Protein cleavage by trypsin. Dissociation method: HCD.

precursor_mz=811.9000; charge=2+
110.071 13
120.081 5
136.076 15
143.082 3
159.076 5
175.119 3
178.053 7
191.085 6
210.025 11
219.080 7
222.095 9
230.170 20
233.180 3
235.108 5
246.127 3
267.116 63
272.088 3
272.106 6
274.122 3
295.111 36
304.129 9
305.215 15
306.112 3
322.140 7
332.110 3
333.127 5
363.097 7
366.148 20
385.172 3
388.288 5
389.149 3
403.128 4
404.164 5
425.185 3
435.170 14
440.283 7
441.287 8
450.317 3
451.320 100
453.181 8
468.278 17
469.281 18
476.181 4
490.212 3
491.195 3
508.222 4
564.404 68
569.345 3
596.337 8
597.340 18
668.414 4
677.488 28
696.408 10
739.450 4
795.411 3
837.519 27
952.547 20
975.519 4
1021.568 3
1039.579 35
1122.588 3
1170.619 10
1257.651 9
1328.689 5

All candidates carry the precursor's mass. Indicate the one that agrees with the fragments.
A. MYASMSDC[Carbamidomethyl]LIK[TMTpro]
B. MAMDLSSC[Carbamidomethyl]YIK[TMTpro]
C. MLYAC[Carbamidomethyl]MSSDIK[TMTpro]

MYASMSDC[Carbamidomethyl]LIK[TMTpro], option A. Ion types: b and y; matched: 12 for A, 2 for B and 2 for C.

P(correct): 0.99
Interpreted peaks: imm Y at 136.076, int AS at 159.076, int SM-CO at 191.085, int SM at 219.080, int YA at 235.108, int C[Carbamidomethyl]L-CO at 246.127, a2+ at 267.116, int C[Carbamidomethyl]L at 274.122, b2+ at 295.111, int YAS-H2O at 304.129, cleaved tag at 305.215, int SMS at 306.112, int YAS at 322.140, int SDC[Carbamidomethyl] at 363.097, b3+ at 366.148, int DC[Carbamidomethyl]L at 389.149, a4+ at 425.185, b4-H2O+ at 435.170, y1+ at 451.320, b4+ at 453.181, int SDC[Carbamidomethyl]L at 476.181, y2+ at 564.404, y3+ at 677.488, y4+ at 837.519, y5+ at 952.547, y6-H2O+ at 1021.568, y6+ at 1039.579, y7+ at 1170.619, y8+ at 1257.651, y9+ at 1328.689